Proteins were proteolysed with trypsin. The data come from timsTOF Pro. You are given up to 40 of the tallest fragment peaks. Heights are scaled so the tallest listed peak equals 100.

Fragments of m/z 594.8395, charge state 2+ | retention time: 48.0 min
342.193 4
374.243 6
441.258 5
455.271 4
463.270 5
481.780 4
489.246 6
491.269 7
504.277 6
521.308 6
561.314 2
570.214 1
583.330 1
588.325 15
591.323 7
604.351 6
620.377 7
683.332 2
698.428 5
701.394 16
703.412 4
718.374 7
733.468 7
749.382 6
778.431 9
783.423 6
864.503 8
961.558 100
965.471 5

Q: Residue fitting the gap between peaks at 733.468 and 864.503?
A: Gap 131.035: methionine (M), residue mass 131.040.

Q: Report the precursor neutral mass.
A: A neutral mass of 1187.664 Da follows from (m/z − 1.00728) × 2.

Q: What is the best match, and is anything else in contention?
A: NIPMIVFINK - 90%

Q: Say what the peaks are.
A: 374.243 y3; 441.258 int(PMIV); 455.271 int(IPMI); 491.269 int(MIVF); 504.277 y4-NH3; 521.308 y4; 588.325 int(PMIVF); 620.377 y5; 733.468 y6; 864.503 y7; 961.558 y8